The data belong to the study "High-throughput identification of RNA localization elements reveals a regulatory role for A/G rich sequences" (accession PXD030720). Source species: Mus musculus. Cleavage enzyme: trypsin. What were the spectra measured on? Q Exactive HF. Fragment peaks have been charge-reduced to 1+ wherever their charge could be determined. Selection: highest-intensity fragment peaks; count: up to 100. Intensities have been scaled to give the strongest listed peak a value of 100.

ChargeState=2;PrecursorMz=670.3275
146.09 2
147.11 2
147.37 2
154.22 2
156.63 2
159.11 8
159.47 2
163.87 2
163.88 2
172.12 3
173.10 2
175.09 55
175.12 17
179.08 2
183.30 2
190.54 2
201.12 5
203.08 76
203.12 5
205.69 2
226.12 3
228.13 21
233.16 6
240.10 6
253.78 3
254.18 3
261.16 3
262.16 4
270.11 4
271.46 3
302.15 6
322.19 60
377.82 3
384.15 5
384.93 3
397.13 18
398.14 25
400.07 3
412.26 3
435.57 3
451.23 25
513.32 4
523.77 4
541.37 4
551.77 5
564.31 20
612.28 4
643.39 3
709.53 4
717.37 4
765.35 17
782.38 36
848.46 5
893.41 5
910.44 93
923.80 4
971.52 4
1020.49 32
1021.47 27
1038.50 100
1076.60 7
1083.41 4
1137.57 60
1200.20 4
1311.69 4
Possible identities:
* AMVQQW[Dioxidation]LEFR | highly likely
Modifications: dioxidation on W6; Formula: C60H90N16O17S; Calculated mass: 1338.6391 Da; Precursor mass error: +1.0 ppm; Matched intensity: 76%; Backbone bonds with an ion: 8 of 9; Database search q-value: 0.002; Species: Mus musculus; Neutral mass: 1338.640 Da; Order not fixed by the main ion series: A1-M2
Peak labels: 175.09 is a2+ | 175.12 is y1+ | 203.08 is b2+ | 228.13 is internal VQ | 302.15 is b3+ | 322.19 is y2+ | 451.23 is y3+ | 564.31 is y4+ | 765.35 is y5-NH3+ | 782.38 is y5+ | 893.41 is y6-NH3+ | 910.44 is y6+ | 1020.49 is y7-H2O+ | 1021.47 is y7-NH3+ | 1038.50 is y7+ | 1137.57 is y8+